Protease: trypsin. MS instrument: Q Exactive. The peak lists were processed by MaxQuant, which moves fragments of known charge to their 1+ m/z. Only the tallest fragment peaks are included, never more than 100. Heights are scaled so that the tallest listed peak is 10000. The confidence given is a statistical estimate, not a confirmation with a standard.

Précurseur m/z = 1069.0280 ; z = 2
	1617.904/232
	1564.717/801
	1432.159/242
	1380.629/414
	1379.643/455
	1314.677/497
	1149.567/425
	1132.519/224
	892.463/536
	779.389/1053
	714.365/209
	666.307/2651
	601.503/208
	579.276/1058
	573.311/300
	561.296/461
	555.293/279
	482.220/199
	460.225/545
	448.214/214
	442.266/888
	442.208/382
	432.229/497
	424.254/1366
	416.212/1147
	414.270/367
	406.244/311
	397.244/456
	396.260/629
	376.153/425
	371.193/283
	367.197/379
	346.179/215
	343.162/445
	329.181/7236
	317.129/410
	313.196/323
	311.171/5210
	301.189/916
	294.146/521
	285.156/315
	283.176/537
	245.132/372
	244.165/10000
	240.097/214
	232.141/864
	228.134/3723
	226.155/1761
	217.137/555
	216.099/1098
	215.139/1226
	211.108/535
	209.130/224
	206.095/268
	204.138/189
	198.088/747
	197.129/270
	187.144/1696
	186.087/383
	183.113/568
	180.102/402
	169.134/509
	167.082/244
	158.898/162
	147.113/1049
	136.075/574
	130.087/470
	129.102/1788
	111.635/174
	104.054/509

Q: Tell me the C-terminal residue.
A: Lysine (K).

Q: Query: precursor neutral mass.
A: 2136.041 Da, which is the difference m/z − 1.00728 multiplied by 2.

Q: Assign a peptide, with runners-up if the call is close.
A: LNTLMGQTEQELLSYGDPK 99%

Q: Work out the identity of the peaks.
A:
m/z 104.054: Imm-M
m/z 129.102: y1-H2O
m/z 130.087: y1-NH3
m/z 136.075: Imm-Y
m/z 147.113: y1
m/z 186.087: int. GQ
m/z 187.144: int. TL-CO
m/z 197.129: int. TL-H2O
m/z 198.088: int. NT-H2O
m/z 211.108: b2-NH3
m/z 215.139: int. TL
m/z 216.099: int. NT
m/z 217.137: int. LM-CO
m/z 226.155: y2-H2O
m/z 228.134: b2
m/z 244.165: y2
m/z 245.132: int. LM
m/z 301.189: a3
m/z 311.171: b3-H2O
m/z 317.129: int. MGQ
m/z 329.181: b3
m/z 346.179: int. TLM
m/z 371.193: int. QEL
m/z 414.270: a4
m/z 416.212: y4
m/z 424.254: b4-H2O
m/z 442.266: b4
m/z 460.225: int. NTLM
m/z 555.293: b5-H2O
m/z 573.311: b5
m/z 579.276: y5
m/z 666.307: y6
m/z 779.389: y7
m/z 892.463: y8
m/z 1149.567: y10
m/z 1379.643: y12

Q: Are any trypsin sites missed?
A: It has none.

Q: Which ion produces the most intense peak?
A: m/z 244.165 = y2; the last 2 residues (PK), charge 1+.